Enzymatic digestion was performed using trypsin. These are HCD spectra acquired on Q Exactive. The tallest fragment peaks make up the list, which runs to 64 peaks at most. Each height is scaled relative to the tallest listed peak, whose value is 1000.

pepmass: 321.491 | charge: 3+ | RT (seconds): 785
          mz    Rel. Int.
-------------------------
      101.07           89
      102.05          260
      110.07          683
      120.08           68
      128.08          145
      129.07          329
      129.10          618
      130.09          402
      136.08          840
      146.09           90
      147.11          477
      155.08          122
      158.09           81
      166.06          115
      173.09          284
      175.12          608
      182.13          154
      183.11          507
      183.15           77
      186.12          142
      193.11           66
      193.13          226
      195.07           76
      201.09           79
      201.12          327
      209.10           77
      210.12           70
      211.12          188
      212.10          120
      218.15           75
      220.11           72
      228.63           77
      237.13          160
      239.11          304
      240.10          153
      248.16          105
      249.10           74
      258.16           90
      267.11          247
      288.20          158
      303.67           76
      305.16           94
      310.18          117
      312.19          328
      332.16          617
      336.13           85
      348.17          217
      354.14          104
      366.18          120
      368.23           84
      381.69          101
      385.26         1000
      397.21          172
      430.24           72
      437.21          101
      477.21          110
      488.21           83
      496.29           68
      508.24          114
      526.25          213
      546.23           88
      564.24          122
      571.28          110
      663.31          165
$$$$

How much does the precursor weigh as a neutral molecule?
The neutral mass is 961.451 Da, from (m/z − 1.00728) × 3.

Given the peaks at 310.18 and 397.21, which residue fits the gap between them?
The distance between the peaks is 87.03, which fits the residue mass of serine (S), 87.03.

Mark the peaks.
immonium E (102.05), immonium H (110.07), y1-H2O (129.10), y1-NH3 (130.09), immonium Y (136.08), y1 (147.11), a2 (173.09), b2 (201.09), y2 (310.18), y5++ (332.16), HES-H2O internal (336.13), EVH-H2O internal (348.17), HES internal (354.14), EVH internal (366.18), y6++ (381.69), y3 (397.21), b4 (437.21), y4-H2O (508.24), y4 (526.25), y5 (663.31)

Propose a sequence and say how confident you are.
AEVHESYK (99%)

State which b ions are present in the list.
b2 and b4.

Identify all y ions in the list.
y1, y2, y3, y4, y5 and y6.

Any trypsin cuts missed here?
There are none.

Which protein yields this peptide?
Peroxisomal acyl-coenzyme A oxidase 1 (ACOX1, Q15067, Homo sapiens), residues 644 to 651.